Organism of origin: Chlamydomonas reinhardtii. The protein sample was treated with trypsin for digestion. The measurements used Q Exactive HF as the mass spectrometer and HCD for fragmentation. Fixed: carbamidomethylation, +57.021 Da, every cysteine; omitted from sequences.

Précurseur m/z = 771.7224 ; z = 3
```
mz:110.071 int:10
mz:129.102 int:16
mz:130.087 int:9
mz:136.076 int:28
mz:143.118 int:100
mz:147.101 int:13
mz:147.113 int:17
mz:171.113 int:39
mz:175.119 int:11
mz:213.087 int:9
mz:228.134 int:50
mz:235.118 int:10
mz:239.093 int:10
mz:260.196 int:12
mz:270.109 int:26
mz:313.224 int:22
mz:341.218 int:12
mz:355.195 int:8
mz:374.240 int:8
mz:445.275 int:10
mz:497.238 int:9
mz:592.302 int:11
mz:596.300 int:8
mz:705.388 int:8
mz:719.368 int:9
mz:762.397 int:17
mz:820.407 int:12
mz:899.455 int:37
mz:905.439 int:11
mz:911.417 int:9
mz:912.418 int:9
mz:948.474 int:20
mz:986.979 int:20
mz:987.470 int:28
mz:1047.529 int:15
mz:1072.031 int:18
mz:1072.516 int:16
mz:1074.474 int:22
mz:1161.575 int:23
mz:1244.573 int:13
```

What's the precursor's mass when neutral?
Mass (neutral) 2312.145 Da, computed as (m/z − 1.00728) × 3.

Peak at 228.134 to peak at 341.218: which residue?
The distance between the peaks is 113.084, which fits the residue mass of leucine or isoleucine (L/I), 113.084.

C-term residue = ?
K = lysine.

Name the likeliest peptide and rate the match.
AVGIYNEEGRPLDPNNEANIK
How sure: 0.99
Alternatives: none

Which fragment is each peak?
129.10 y1-H2O, 130.09 y1-NH3, 136.08 imm(Y), 143.12 a2, 147.11 y1, 171.11 b2, 213.09 internal DP, 228.13 b3, 260.20 y2, 313.22 a4, 341.22 b4, 374.24 y3, 445.28 y4, 719.37 y13²⁺, 899.46 y8, 905.44 y16²⁺, 986.98 y17²⁺, 1072.03 y19²⁺, 1072.52 b10-NH3

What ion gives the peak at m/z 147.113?
Peak at m/z 147.113, assigned y1: the last residue (K), charge 1+.

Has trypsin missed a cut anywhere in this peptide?
Zero.

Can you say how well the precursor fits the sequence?
Error +2.5 ppm vs. calculated m/z 771.7205.

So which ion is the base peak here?
The signal at m/z 143.118 corresponds to a2, namely the first 2 residues (AV), charge 1+, minus CO.